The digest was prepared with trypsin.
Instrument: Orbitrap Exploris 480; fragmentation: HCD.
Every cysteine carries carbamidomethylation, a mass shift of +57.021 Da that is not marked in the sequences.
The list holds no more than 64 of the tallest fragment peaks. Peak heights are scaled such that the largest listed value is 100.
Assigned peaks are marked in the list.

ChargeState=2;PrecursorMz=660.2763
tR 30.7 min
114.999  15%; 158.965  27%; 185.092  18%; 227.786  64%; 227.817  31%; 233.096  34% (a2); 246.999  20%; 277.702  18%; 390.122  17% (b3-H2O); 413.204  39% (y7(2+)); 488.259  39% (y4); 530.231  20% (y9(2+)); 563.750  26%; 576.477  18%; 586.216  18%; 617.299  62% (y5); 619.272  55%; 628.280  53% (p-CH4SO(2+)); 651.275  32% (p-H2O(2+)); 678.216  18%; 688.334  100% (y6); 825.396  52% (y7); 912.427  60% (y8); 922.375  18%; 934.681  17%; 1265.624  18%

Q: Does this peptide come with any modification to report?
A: Yes, record oxidation on M3.

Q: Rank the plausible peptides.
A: EMM[Oxidation]SHAEGQQR
Chance of being right: 0.98

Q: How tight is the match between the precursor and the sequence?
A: The computed m/z is 660.2770; the error is therefore -1.0 ppm.

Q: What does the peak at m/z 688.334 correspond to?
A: Assignment for m/z 688.334: y6, i.e. the last 6 residues (AEGQQR), charge 1+.